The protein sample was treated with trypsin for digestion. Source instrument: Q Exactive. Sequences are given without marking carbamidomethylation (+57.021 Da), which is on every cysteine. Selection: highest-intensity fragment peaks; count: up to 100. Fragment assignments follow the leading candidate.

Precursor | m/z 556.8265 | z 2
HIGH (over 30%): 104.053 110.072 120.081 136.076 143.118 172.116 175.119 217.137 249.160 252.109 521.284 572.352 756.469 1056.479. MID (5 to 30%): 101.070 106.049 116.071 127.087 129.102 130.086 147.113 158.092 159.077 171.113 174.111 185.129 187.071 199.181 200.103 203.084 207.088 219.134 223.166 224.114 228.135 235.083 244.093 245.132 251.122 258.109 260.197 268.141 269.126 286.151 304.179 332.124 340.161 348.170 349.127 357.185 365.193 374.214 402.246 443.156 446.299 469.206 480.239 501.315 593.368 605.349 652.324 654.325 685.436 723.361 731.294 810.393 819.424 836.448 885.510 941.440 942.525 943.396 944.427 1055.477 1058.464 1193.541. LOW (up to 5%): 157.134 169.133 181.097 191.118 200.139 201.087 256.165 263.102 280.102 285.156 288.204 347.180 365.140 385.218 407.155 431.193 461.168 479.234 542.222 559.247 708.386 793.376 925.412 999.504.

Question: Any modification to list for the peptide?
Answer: None.

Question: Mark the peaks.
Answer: y1 = 175.12, y2 = 288.20, y3 = 402.25, y4 = 501.32, y5 = 572.35, y6 = 685.44, y7 = 756.47, y8 = 885.51, b2 = 171.11, b3 = 228.14, y1-17 = 158.09, y3-17 = 385.22, a2 = 143.12, a3 = 200.14, internal AIA = 256.17, internal GEA = 258.11, internal AVN = 285.16

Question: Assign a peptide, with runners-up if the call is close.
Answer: GIGEAIAVNLR
Assignment confidence: confident, 99%
Probably co-isolated: MIINHNMSAMFAQR (3+), giving b2 = 245.13, y3 = 374.21, y4 = 521.28, y5 = 652.32, b6 = 723.36, y7 = 810.39, y9 = 1055.48